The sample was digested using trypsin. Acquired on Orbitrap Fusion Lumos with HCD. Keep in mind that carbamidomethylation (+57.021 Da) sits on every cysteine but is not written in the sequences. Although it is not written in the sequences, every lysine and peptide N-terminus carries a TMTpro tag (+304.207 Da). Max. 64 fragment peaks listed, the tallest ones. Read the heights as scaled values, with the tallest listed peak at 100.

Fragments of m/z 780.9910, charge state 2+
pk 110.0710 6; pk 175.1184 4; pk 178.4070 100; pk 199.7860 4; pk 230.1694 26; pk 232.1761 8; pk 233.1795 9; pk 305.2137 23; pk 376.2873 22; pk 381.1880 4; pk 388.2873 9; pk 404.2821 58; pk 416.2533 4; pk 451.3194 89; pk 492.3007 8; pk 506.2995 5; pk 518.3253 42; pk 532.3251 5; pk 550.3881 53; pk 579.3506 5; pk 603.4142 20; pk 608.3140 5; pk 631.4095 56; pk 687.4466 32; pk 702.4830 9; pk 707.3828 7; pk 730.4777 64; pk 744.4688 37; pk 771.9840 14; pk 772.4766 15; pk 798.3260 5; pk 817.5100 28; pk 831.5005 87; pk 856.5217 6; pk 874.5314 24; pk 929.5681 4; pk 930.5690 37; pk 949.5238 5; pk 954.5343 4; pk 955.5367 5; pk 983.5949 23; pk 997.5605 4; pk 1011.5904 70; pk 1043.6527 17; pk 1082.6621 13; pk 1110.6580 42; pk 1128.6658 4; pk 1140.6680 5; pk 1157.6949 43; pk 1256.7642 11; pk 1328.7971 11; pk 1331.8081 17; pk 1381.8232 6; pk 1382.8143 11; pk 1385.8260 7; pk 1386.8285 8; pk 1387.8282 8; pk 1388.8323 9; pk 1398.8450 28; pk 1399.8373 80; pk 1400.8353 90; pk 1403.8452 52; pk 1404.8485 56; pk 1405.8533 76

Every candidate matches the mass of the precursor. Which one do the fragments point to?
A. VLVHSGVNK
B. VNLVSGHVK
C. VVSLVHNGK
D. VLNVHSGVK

Best fit: B

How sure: almost certain
Fragment assignments: 451.3194: y1 | 550.3881: y2 | 687.4466: y3 | 744.4688: y4 | 831.5005: y5 | 416.2533: y5^2+ | 930.5690: y6 | 1043.6527: y7 | 1157.6949: y8 | 579.3506: y8^2+ | 404.2821: b1 | 518.3253: b2 | 631.4095: b3 | 730.4777: b4 | 817.5100: b5 | 874.5314: b6 | 1011.5904: b7 | 506.2995: b7^2+ | 1110.6580: b8 | 1140.6680: y8-17 | 856.5217: b6-18 | 376.2873: a1 | 603.4142: a3 | 702.4830: a4 | 983.5949: a7 | 1082.6621: a8 | 771.9840: prec-18^2+ | 772.4766: prec-17^2+ | 381.1880: int. VSGH | 110.0710: imm H | 305.2137: intact tag